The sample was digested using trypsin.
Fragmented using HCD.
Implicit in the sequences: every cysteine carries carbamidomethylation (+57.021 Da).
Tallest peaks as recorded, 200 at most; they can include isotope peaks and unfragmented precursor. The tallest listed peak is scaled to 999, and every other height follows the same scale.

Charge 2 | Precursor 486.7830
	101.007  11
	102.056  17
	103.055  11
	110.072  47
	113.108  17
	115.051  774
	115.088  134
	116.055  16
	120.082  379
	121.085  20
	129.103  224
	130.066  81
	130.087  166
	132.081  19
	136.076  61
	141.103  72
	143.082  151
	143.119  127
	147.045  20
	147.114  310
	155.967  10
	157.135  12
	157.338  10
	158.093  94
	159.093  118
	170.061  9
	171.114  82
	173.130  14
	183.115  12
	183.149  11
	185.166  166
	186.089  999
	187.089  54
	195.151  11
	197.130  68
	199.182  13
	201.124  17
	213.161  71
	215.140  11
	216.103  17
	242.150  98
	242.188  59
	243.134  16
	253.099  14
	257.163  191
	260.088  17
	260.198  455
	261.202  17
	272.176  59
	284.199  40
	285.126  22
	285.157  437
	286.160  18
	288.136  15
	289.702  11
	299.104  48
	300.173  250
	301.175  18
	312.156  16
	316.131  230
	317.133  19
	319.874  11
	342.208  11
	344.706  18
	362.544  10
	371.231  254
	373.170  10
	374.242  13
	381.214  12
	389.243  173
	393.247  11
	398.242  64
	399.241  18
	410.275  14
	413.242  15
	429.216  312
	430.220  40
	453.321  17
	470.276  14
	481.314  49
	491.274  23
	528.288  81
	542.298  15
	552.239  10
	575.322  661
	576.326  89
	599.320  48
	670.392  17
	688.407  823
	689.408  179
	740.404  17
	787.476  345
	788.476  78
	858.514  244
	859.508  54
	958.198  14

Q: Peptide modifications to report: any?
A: Yes, it carries carbamylation on the N-terminus.

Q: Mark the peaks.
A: 147.114 [y_1], 260.198 [y_2], 389.243 [y_3], 575.322 [y_4], 688.407 [y_5], 344.706 [y_5(2+)], 787.476 [y_6], 858.514 [y_7], 115.051 [b_1], 186.089 [b_2], 285.157 [b_3], 398.242 [b_4], 129.103 [y_1-H2O], 130.087 [y_1-NH3], 242.188 [y_2-H2O], 371.231 [y_3-H2O], 670.392 [y_5-H2O], 158.093 [a_2], 257.163 [a_3], 143.119 [internal-AV-CO], 171.114 [internal-AV], 185.166 [internal-VL-CO], 213.161 [internal-VL], 215.140 [internal-EL-CO], 243.134 [internal-EL], 272.176 [internal-LW-CO], 284.199 [internal-AVL], 288.136 [internal-WE-CO], 300.173 [internal-LW], 316.131 [internal-WE], 399.241 [internal-VLW], 429.216 [internal-LWE], 470.276 [internal-AVLW], 528.288 [internal-VLWE], 542.298 [internal-LWEL], 102.056 [imm(E)], 159.093 [imm(W)], 116.055 [b_1 M+1], 261.202 [y_2 M+1], 286.160 [b_3 M+1], 301.175 [internal-LW M+1], 317.133 [internal-WE M+1], 430.220 [internal-LWE M+1], 576.326 [y_4 M+1], 689.408 [y_5 M+1], 788.476 [y_6 M+1]

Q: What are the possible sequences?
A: (carb)-AAVLWELK
Est. probability: 99%
Other contenders: -

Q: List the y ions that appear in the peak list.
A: y1, y2, y3, y4, y5, y6 and y7.

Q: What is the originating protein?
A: Alcohol dehydrogenase 1A (ADH1A, P07327), residues 12 to 19; number of other genes with the same peptide: 1.